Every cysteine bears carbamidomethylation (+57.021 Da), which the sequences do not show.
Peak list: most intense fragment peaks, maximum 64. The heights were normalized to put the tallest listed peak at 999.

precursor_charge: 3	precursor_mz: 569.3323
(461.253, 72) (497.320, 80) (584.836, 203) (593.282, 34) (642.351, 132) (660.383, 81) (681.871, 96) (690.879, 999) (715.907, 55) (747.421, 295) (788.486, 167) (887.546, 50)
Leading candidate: VLLPDGSHVKYPKPR (99%)
Modifications: none
Chemical formula: C79H128N22O20
Calculated monoisotopic mass: 1704.9675 Da
Precursor error: +4.4 ppm
Share of listed intensity explained: 93%
Bonds covered: 8 of 14
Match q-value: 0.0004
Precursor neutral mass: 1704.975 Da
Order not shown by the fragments: V1-L2, G6-H8, P12-R15
Peak annotations: 690.879 y12++; 747.421 y13++; 584.836 y10++; 788.486 y6+; 642.351 y11++; 681.871 y12-H2O++; 660.383 y5+; 497.320 y4+; 887.546 y7+

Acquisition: The sample is from Arabidopsis thaliana. Experimental condition: strain: Col-0; time: 2.5 weeks growth; medium: soil, 16 hour photoperiod. Digestion of the proteins employed trypsin. Data acquired on Q Exactive.